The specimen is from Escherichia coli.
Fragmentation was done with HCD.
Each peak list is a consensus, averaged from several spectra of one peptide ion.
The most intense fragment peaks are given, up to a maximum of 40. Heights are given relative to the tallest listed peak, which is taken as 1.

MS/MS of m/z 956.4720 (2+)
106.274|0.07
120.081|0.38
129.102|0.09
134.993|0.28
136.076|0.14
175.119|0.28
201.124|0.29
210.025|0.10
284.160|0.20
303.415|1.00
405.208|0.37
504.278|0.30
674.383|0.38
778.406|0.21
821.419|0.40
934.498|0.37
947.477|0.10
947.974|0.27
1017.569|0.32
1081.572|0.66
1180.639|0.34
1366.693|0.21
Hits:
1. VTTEN[Deamidated]GEVFLM[Oxidation]GLVTER (confident, 99%)
Mods: deamidation on N5 and oxidation on M11 | Elemental formula: C82H134N20O30S | Bonds covered: 10 of 16 | From protein: Outer membrane lipoprotein DolP (dolP, P64596) | Species: Escherichia coli | Order not shown by the fragments: V1-T2, T3-N5, G6-E7, G12-L13, T15-E16
Marked peaks:
106.274|0.07 (?)
120.081|0.38 (imm F)
129.102|0.09 (?)
134.993|0.28 (?)
136.076|0.14 (?)
175.119|0.28 (y1)
201.124|0.29 (b2)
210.025|0.10 (?)
284.160|0.20 (b3-H2O)
303.415|1.00 (?)
405.208|0.37 (y3)
504.278|0.30 (y4)
674.383|0.38 (y6)
778.406|0.21 (?)
821.419|0.40 (y7)
934.498|0.37 (y8)
947.477|0.10 (?)
947.974|0.27 (?)
1017.569|0.32 (y9-CH4SO)
1081.572|0.66 (y9)
1180.639|0.34 (y10)
1366.693|0.21 (y12)